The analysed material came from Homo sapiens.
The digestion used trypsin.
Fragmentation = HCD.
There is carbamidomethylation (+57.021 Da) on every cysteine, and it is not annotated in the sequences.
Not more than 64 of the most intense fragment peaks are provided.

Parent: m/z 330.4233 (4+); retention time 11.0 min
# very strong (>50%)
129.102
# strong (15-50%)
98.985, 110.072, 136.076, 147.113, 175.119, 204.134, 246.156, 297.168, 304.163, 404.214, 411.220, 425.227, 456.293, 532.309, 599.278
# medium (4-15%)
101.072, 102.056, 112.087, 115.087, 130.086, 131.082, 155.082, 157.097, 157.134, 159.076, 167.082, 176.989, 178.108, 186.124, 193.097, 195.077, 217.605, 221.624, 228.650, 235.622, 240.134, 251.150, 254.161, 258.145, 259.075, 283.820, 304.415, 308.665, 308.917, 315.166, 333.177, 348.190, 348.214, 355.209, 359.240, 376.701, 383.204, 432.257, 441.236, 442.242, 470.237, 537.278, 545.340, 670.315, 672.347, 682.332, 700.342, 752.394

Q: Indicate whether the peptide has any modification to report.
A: None to report.

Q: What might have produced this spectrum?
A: SPREPGYKAEGK - 90%

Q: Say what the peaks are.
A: 102.06 [imm(E)], 112.09 [imm(R-NH3)], 129.10 [y1-H2O], 130.09 [y1-NH3], 136.08 [imm(Y)], 147.11 [y1], 157.10 [a2], 167.08 [b2-H2O], 178.11 [y5 3+], 186.12 [y2-H2O], 204.13 [y2], 235.62 [b4 2+], 258.15 [y5-NH3 2+], 283.82 [y8 3+], 308.67 [y11 4+], 308.92 [y11 4+ 13C], 315.17 [y3-H2O], 333.18 [y3], 348.19 [y6 2+], 376.70 [y7 2+], 383.20 [int. PRE], 404.21 [y4], 411.22 [y11 3+], 425.23 [y8 2+], 442.24 [a4], 470.24 [b4], 532.31 [y5], 537.28 [int. PREPG], 700.34 [int. PREPGY], 752.39 [y7]